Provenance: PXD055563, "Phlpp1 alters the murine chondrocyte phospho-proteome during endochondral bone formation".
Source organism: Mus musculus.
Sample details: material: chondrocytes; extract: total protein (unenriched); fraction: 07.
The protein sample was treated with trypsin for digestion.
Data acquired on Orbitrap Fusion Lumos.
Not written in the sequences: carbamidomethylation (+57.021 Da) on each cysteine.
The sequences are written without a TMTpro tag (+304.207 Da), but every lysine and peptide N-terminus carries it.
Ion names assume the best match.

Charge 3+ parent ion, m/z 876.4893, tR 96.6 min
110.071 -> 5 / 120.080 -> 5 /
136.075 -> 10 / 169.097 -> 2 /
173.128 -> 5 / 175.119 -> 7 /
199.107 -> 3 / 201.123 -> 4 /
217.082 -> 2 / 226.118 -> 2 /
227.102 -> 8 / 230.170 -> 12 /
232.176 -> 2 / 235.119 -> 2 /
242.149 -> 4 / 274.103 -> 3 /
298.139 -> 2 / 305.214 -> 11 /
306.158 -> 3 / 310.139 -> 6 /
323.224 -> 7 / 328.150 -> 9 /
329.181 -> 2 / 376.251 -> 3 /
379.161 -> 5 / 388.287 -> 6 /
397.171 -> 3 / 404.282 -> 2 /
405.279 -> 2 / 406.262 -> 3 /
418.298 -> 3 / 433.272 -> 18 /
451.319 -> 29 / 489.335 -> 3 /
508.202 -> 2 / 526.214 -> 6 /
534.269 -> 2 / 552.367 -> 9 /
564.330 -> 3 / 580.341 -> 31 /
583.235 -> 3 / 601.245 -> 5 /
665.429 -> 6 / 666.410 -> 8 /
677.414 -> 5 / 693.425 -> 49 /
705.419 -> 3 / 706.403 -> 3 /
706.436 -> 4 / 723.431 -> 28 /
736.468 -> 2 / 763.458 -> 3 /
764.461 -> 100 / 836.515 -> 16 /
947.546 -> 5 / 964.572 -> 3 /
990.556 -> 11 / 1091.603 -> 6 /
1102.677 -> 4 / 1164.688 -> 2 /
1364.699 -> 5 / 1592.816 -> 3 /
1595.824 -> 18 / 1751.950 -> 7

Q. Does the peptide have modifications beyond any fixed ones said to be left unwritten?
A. None to report.

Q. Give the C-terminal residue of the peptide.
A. Residue: lysine (K).

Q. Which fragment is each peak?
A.
120.080 → imm(F)
169.097 → internal-AP
173.128 → internal-SL-28
199.107 → internal-PE-28
201.123 → internal-SL
217.082 → internal-SE
227.102 → internal-PE
242.149 → internal-LQ
274.103 → internal-SEG
298.139 → internal-APE
305.214 → tag ion
310.139 → internal-PET-18
328.150 → internal-PET
329.181 → internal-SLQ
405.279 → a1
433.272 → b1
451.319 → y1
552.367 → y2
580.341 → b2
601.245 → internal-PETSEG
665.429 → a3
666.410 → y3
693.425 → b3
705.419 → y4-18
706.403 → y4-17
723.431 → y4
736.468 → a4
764.461 → b4
836.515 → y5
947.546 → y6-17
964.572 → y6
990.556 → b6
1091.603 → b7
1164.688 → y8
1364.699 → b10

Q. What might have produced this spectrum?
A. QFIAPETSEGVSLQLGNTK
Posterior probability: 99%